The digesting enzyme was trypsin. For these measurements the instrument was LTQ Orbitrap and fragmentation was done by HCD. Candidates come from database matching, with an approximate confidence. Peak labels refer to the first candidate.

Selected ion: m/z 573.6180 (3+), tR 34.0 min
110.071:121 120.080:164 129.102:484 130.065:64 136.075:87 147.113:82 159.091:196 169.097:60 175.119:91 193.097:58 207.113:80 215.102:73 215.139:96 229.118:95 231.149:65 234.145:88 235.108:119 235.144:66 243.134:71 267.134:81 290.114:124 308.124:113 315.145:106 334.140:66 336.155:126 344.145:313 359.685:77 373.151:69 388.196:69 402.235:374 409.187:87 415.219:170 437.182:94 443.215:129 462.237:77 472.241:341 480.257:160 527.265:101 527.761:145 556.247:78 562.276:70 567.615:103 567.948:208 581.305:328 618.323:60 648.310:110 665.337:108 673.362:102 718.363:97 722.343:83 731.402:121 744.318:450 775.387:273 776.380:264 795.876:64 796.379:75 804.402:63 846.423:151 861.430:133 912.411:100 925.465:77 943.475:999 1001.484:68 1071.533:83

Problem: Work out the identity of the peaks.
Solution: 175.119 [y(1) +R], 480.257 [y(4) +GTF], 581.305 [y(5) +T], 718.363 [y(6) +H], 359.685 [y(6)++], 775.387 [y(7) +G], 388.196 [y(7)++], 846.423 [y(8) +A], 943.475 [y(9) +P], 472.241 [y(9)++], 1071.533 [y(10) +Q], 722.343 [y(13)++ +DAW], 795.876 [y(14)++ +F], 462.237 [b(4)], 648.310 [b(5) +W], 776.380 [b(6) +Q], 1001.484 [b(9) +PAG], 925.465 [y(9)-H2O], 527.265 [y(10)-H2O++], 527.761 [y(10)-NH3++], 567.615 [prec-H2O+++], 567.948 [prec-NH3+++], 169.097 [int PA], 315.145 [int WQ], 334.140 [int FDA], 373.151 [int DAW], 110.071 [imm(H)], 120.080 [imm(F)], 159.091 [imm(W)], 796.379 [y(14)++ isotope]

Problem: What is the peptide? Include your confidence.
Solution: KFDAWQPAGHTGTFR
Probability: 99%

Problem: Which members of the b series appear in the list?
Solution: b4, b5, b6 and b9.

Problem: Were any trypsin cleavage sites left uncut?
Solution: n = 1; after K1.